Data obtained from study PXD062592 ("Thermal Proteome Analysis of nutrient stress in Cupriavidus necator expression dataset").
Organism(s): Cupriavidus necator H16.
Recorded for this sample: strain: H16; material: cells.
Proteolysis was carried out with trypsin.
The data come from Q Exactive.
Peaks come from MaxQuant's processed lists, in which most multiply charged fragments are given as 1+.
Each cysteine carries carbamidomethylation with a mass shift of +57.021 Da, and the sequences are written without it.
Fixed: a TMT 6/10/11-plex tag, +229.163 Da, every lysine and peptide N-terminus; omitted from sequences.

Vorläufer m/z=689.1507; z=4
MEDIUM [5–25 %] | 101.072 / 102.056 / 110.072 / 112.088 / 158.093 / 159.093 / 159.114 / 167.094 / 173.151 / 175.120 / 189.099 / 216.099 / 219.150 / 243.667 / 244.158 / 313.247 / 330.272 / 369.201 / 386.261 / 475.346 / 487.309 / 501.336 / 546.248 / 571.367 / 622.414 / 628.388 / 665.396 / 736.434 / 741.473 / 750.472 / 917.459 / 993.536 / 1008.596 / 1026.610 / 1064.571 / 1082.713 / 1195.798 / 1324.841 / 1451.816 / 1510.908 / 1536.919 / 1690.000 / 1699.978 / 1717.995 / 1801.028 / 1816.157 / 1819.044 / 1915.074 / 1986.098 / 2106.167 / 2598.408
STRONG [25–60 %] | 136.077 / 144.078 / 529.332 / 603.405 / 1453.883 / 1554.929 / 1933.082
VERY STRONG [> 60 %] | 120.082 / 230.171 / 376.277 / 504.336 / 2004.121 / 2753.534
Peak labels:
ion	m/z
y1	175.120
y3	603.405
y4	750.472
y7++	529.332
b6++	487.309
b9++	665.396
b15	1933.082
b16	2004.121
y1-NH3	158.093
b15-H2O	1915.074
b16-H2O	1986.098
Imm-Q	101.072
Imm-H	110.072
Imm-R-NH3	112.088
Imm-F	120.082
intact tag	230.171
Leading candidate: LLVFRDQDIAPAQHVAFAKR, 90%
Mods: only the fixed ones | Elemental formula: C121[13C]8H207N33[15N]2O31 | Cleavages seen: 7 of 19 | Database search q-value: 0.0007 | Neutral mass: 2752.574 Da